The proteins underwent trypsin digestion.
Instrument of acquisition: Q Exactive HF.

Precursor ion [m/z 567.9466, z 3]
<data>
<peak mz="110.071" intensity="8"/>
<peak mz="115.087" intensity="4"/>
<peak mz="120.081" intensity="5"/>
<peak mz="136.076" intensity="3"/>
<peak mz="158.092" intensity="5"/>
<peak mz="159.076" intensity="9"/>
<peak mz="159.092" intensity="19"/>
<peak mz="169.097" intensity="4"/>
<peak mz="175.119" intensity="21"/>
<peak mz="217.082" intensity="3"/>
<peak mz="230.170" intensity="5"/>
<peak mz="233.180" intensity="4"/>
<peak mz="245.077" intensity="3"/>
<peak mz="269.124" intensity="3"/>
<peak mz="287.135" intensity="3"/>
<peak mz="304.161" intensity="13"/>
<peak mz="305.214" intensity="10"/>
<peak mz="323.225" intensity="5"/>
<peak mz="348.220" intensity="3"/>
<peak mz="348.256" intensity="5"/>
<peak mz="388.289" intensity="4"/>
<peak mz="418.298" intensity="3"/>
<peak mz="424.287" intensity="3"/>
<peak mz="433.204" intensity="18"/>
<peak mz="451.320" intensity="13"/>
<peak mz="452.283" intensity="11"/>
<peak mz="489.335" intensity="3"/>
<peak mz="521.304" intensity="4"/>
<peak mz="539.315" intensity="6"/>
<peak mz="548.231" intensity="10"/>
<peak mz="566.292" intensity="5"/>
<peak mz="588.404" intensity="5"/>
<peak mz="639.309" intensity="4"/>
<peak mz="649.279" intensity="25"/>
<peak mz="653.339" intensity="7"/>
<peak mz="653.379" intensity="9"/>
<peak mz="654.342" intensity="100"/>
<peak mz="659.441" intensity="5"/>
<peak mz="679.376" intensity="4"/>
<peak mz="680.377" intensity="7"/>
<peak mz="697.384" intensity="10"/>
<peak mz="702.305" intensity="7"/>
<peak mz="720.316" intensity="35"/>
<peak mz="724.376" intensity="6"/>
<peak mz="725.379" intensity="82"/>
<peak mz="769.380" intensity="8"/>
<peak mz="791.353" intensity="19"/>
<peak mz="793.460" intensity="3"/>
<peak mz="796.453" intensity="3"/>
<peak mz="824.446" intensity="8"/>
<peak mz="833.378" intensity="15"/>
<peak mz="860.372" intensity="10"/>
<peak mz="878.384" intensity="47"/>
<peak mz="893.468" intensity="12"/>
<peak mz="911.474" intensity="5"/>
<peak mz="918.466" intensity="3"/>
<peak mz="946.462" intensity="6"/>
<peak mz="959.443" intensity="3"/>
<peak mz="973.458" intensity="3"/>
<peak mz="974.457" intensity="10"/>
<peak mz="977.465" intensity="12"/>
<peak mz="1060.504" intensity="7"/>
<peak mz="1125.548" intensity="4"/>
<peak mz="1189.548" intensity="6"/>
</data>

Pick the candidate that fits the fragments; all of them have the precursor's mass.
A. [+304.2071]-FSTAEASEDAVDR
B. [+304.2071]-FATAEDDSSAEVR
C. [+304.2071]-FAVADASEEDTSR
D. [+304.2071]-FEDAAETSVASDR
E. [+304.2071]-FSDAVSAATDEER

Result: E, [+304.2071]-FSDAVSAATDEER.

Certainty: 99%
Matched peaks: 120.081 = imm F, 158.092 = y(1)-NH3, 159.076 = int. SA, 175.119 = y(1), 217.082 = int. TD, 245.077 = int. DE, 287.135 = y(2)-NH3, 304.161 = y(2), 305.214 = intact tag, 424.287 = a(1), 433.204 = y(3), 452.283 = b(1), 521.304 = b(2)-H2O, 539.315 = b(2), 548.231 = y(4), 649.279 = y(5), 654.342 = b(3), 697.384 = a(4), 702.305 = y(6)-H2O, 720.316 = y(6), 725.379 = b(4), 791.353 = y(7), 796.453 = a(5), 824.446 = b(5), 860.372 = y(8)-H2O, 878.384 = y(8), 893.468 = b(6)-H2O, 911.474 = b(6), 959.443 = y(9)-H2O